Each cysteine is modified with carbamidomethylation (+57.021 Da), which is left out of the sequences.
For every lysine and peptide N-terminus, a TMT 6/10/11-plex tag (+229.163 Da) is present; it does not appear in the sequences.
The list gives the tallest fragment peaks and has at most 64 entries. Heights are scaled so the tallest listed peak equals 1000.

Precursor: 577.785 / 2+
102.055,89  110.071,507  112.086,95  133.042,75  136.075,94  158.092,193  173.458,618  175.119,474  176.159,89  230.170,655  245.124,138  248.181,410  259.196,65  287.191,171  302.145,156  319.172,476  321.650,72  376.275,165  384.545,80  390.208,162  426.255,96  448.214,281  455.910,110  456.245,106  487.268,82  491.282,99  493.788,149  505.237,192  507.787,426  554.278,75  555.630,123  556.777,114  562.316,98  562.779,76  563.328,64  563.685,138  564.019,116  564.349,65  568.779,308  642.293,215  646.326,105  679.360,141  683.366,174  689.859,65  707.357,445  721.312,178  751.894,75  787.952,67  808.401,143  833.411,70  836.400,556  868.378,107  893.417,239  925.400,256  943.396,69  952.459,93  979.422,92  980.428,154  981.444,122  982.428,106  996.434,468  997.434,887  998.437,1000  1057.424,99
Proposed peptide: GFGSEEGSR, 99%
PTMs: only the fixed ones; Chemical formula: C45[13C]4H76N13[15N]O18; Intensity explained: 37%; Cleavages seen: 7 of 8; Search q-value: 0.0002; Residues whose order the peaks leave open: S4-E5
Labelled peaks:
  175.12 y1
  319.17 y3
  448.21 y4
  721.31 y7
  868.38 y8
  287.19 b1
  491.28 b3
  707.36 b5
  836.40 b6
  893.42 b7
  158.09 y1-NH3
  245.12 y2-NH3
  302.15 y3-NH3
  259.20 a1
  679.36 a5
  808.40 a6
  568.78 p-H2O^2+
  102.06 Imm-E
  112.09 Imm-R-NH3
  230.17 intact tag

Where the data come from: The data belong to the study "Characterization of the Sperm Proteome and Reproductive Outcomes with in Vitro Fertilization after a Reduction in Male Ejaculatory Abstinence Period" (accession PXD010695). The sample was taken from Homo sapiens. Conditions of this sample: material: sperm from semen; clinical group: normal. Protease used: trypsin. Instrument used: Orbitrap Fusion. Fragmentation used: HCD.